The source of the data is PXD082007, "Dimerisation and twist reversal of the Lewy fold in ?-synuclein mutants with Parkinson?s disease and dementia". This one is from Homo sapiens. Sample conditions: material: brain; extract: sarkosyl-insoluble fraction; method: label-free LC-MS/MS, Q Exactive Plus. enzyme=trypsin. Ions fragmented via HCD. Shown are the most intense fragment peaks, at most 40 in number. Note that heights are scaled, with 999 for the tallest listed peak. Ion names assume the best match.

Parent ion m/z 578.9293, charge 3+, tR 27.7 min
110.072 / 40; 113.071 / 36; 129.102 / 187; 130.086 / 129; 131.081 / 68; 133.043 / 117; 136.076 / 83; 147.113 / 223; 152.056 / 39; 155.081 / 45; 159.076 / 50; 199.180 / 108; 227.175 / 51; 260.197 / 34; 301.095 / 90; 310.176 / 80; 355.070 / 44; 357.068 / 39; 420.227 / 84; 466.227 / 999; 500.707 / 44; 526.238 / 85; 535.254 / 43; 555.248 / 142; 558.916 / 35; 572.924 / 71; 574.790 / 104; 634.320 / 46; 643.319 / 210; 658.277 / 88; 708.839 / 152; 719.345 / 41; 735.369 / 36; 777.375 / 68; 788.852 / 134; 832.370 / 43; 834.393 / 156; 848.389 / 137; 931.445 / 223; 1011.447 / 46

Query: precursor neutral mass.
That works out to 1733.766 Da: (m/z − 1.00728) × 3.

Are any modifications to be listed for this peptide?
Yes. Mods: carbamidomethylation on C3 and carbamidomethylation on C12.

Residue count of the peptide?
14 amino acid residues.

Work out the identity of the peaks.
y1 (147.113), y2 (260.197), y3 (420.227), y4 (535.254), y5 (634.320), y6 (735.369), y9(2+) (574.790), y10(2+) (643.319), y11(2+) (708.839), y12(2+) (788.852), y12(3+) (526.238), y13(2+) (832.370), y13(3+) (555.248), b2 (159.076), b8(2+) (500.707), b11(2+) (658.277), y1-H2O (129.102), y1-NH3 (130.086), b3-H2O (301.095), a2 (131.081), precursor-H2O(3+) (572.924), imm. H (110.072), imm. C(cam) (133.043)

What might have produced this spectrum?
ASC(cam)MHRQETVDC(cam)LK
P(correct): 99%